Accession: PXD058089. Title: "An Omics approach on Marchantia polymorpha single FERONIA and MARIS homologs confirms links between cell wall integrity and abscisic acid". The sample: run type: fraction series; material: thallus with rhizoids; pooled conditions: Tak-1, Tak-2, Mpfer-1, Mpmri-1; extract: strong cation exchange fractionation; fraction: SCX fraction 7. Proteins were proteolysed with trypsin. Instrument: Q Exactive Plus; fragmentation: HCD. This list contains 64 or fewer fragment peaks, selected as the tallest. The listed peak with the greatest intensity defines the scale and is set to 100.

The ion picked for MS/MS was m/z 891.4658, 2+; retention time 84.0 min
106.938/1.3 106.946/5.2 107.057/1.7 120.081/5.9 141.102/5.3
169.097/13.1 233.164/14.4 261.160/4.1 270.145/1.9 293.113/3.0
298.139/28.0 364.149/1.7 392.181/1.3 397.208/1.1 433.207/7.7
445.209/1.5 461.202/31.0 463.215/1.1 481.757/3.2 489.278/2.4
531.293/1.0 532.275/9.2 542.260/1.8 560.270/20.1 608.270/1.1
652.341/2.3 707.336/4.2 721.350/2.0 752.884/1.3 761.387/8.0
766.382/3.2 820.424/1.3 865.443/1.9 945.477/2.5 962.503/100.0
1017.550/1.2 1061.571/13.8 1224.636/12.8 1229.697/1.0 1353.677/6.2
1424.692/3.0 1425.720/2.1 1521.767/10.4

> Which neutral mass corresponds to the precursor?
1780.917 Da, found by subtracting 1.00728 from the m/z and multiplying the difference by 2.

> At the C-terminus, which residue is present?
That is arginine (R).

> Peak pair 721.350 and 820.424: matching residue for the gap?
Observed 99.074, residue mass 99.068, matched to valine (V).

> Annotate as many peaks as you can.
962.503,y9
461.202,internal-PAEY
298.139,internal-PAE
560.270,internal-PAEYV
233.164,a2
1061.571,y10
169.097,internal-PA
1224.636,y11
1521.767,y14
761.387,y14^2
1353.677,y12
120.081,imm F
141.102,internal-PA-CO
261.160,b2
481.757,y9^2
766.382,y7
293.113,internal-EY
945.477,y9-NH3
489.278,y5
652.341,y6
721.350,b6
865.443,y8
364.149,internal-AEY
392.181,internal-EYV
820.424,b7
463.215,internal-AEYV
531.293,y10^2

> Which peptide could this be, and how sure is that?
FIPAEYVPVNYGGLSR, almost certain, 99%

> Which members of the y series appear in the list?
y5, y6, y7, y8, y9, y10, y11, y12 and y14.